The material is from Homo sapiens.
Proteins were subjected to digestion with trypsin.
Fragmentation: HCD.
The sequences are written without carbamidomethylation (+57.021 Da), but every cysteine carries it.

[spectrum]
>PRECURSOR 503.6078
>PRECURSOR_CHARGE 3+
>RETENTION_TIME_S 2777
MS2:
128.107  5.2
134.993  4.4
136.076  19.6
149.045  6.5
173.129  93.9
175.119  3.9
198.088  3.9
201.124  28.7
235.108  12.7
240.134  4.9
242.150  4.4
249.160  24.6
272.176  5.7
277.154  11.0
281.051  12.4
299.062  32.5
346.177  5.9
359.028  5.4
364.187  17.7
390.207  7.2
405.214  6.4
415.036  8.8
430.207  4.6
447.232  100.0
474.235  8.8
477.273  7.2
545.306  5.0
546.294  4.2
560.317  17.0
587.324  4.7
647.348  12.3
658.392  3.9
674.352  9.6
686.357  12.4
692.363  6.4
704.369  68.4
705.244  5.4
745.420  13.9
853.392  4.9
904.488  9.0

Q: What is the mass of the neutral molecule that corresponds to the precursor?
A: 1507.802 Da, found by subtracting 1.00728 from the m/z and multiplying the difference by 3.

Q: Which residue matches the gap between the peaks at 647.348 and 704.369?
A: The gap is 57.021, which matches glycine (G), residue mass 57.021.

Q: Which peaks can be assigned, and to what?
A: 175.12 = y(1)+, 390.21 = y(3)+, 447.23 = y(4)+, 560.32 = y(5)+, 647.35 = y(6)+, 704.37 = y(7)+, 904.49 = y(9)+, 201.12 = b(2)+, 364.19 = b(3)+, 477.27 = b(4)+, 692.36 = b(6)+, 430.21 = y(4)-NH3+, 686.36 = y(7)-H2O+, 346.18 = b(3)-H2O+, 587.32 = b(5)-H2O+, 674.35 = b(6)-H2O+, 173.13 = a(2)+, 242.15 = int IQ, 249.16 = int IY-CO, 277.15 = int IY, 405.21 = int YIQ, 136.08 = immonium Y

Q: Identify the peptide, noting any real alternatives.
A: SIYIQSIGSLGNTR - very high

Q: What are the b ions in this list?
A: b2, b3, b4 and b6.

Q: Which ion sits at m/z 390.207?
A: m/z 390.207 corresponds to y(3)+, i.e. the last 3 residues (NTR), charge 1+.

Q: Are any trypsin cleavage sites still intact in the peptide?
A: The peptide contains none.

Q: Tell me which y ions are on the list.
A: y1, y3, y4, y5, y6, y7 and y9.